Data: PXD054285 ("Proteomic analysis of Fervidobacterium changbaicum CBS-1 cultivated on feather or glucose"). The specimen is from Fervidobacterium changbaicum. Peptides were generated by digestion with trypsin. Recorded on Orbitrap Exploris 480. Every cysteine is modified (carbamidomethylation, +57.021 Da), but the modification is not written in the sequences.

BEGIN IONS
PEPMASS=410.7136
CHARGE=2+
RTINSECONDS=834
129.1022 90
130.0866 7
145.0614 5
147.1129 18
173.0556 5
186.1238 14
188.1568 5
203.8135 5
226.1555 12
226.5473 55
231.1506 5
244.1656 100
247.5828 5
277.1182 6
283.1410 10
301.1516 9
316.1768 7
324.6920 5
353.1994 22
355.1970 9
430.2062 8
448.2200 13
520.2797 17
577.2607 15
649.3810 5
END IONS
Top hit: DGKFEPK 99%
Modified residues: none
Intensity explained: 82%
Backbone bonds with an ion: 6 of 6
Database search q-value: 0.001
Neutral mass: 819.413 Da
Stretches of unproven order: none
Identified fragments: y1-H2O = 129.1022, y1-NH3 = 130.0866, a2 = 145.0614, y1 = 147.1129, b2 = 173.0556, internal GK = 186.1238, y2-H2O = 226.1555, y2 = 244.1656, internal FE = 277.1182, b3-H2O = 283.1410, b3 = 301.1516, y5-NH3++ = 316.1768, y5++ = 324.6920, y6++ = 353.1994, y3-H2O = 355.1970, b4-H2O = 430.2062, b4 = 448.2200, y4 = 520.2797, b5 = 577.2607